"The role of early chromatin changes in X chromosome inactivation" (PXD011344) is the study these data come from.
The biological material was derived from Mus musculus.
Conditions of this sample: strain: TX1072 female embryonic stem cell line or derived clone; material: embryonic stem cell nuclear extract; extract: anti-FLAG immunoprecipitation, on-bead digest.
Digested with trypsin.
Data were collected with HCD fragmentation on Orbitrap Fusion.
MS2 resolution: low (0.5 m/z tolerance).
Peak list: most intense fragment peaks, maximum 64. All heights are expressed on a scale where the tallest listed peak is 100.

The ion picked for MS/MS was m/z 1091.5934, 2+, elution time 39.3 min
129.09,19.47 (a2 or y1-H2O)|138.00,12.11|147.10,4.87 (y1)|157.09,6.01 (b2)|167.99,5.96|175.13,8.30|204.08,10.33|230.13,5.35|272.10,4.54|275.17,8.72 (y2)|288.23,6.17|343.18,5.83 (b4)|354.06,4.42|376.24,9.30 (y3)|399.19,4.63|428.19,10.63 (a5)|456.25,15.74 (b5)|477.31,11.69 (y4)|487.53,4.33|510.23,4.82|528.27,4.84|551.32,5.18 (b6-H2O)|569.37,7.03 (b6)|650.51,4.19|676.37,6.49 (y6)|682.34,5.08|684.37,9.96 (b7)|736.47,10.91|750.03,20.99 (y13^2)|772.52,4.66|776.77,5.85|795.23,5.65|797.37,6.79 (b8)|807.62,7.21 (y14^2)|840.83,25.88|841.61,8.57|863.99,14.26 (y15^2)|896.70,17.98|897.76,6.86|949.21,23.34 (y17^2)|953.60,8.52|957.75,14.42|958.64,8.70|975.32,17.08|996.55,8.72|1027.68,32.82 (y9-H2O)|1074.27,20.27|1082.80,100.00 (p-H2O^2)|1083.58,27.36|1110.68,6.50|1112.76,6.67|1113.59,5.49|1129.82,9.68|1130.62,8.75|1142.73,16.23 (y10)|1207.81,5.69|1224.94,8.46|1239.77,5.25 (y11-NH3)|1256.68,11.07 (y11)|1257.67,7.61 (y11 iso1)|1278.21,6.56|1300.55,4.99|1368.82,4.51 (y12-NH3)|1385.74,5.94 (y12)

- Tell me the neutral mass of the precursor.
  The expression (m/z − 1.00728) × 2 evaluates to 2181.172 Da.

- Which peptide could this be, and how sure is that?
  GVEGLIDIENPNRVAQTTKK, 99%

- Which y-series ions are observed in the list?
  y1, y2, y3, y4, y6, y10, y11, y12, y13, y14, y15 and y17.